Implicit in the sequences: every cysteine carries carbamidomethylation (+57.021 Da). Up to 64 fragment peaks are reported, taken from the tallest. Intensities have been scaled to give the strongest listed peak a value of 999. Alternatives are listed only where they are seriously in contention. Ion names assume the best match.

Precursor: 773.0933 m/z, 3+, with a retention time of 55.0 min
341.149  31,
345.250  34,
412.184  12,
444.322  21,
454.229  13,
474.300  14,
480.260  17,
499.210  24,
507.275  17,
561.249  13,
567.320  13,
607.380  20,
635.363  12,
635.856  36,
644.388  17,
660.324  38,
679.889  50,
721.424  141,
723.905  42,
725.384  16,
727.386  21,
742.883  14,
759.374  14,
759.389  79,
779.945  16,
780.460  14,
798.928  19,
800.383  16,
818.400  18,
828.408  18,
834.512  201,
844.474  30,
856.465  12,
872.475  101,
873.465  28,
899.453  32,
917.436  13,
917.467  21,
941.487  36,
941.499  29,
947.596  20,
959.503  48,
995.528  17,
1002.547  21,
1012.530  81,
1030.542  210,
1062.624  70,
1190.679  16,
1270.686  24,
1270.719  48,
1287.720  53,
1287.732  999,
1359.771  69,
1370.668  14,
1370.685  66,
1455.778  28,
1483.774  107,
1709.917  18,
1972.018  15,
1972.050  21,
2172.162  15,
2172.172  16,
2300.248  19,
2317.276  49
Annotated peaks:
mz,ion
341.149,internal-PQD
345.250,y3
412.184,internal-APQD
444.322,y4
454.229,internal-PQDI
474.300,y8++
480.260,b9++
561.249,b5
607.380,y5
635.363,y11-H2O++
635.856,y11-NH3++
660.324,b6
679.889,y12++
721.424,y6
759.389,b7
779.945,y14++
798.928,b15++
834.512,y7
844.474,a8
872.475,b8
941.499,b9-H2O
947.596,y8
959.503,b9
1002.547,a10
1012.530,b10-H2O
1030.542,b10
1062.624,y9
1190.679,y10
1270.719,y11-NH3
1287.732,y11
1370.685,b13
1455.778,a14
1483.774,b14
2317.276,precursor
Potential peptides:
1) SDTEKVVISAPQDIINYVVVK	0.99
Modifications: none
Elemental formula: C104H173N25O34
Precursor error: +0.2 ppm
Bond coverage: 14 of 20
Residues whose order the peaks leave open: S1-K5, V19-K21

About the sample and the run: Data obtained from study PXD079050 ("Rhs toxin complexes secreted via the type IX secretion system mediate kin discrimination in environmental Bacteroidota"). Source species: Chryseobacterium nematophagum. Sample details: material: culture supernatant (secreted proteins); genotype: wild type; time: overnight culture; extract: TCA precipitation. Peptides were generated by digestion with trypsin. Data were collected on timsTOF HT.